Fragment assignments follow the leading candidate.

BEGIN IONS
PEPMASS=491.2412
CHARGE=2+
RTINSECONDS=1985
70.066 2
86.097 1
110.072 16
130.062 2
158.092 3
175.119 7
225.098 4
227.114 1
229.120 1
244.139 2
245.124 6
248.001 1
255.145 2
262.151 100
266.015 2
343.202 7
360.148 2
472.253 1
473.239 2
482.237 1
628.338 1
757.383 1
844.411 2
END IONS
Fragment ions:
y1 +R	175.119
y6	628.338
y7 +E	757.383
y8 +S	844.411
b2 +HS	225.098
y1-NH3	158.092
y2-NH3	255.145
p-H2O++	482.237
Imm-P	70.066
Imm-H	110.072
Match: HSEAVDAPR (confidence 0.99)
Modified residues: none | Chemical formula: C40H64N14O15 | Monoisotopic mass: 980.4676 Da | Precursor error: +0.3 ppm | Order not fixed by the main ion series: A4-P8

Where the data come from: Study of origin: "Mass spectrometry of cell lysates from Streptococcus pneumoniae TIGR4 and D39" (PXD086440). Organisms in this study: Streptococcus pneumoniae TIGR4 and Streptococcus pneumoniae D39. The enzyme used for digestion was trypsin. Acquisition instrument: Q Exactive HF.